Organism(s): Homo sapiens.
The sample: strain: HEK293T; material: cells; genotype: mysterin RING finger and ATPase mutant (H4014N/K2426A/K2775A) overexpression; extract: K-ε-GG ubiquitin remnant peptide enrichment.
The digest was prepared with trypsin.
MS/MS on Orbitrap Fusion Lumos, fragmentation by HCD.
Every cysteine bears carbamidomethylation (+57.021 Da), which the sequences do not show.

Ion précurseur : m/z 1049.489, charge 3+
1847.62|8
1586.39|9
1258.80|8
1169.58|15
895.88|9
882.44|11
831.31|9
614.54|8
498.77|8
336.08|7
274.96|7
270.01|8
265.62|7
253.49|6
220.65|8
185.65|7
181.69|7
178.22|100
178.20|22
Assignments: 882.44 -> y7, 895.88 -> b15-NH3^2, 1169.58 -> y10
Putative peptide: ADQELM[+15.9949]TYSHDNIICGITSVSFSK[+114.0429]SGR
Estimated confidence: 60%
Competing matches: other - 40%
Neutral mass: 3145.445 Da